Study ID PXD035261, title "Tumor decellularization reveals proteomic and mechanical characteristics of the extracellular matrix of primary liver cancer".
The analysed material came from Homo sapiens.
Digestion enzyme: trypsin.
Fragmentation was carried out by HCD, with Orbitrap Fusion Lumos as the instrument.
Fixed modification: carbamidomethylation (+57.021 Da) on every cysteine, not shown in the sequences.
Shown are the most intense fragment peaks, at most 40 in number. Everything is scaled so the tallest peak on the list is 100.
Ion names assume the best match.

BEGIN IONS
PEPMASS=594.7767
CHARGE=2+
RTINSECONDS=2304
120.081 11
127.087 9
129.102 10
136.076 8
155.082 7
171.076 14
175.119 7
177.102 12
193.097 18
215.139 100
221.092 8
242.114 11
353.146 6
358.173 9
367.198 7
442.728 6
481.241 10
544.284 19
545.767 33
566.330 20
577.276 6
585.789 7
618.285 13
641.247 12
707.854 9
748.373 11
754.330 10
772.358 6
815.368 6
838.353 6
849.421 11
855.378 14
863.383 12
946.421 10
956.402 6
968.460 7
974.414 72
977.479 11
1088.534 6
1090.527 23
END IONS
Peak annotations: 215.139 y2, 974.414 b9, 193.097 a2, 855.378 y8, 946.421 a9, 221.092 b2, 136.076 immonium Y, 968.460 y9, 838.353 y8-NH3, 956.402 b9-H2O
Best candidate: GYIGTHCGQPV
Match probability: 0.70
Not ruled out: other [0.30]
Precursor neutral mass: 1187.539 Da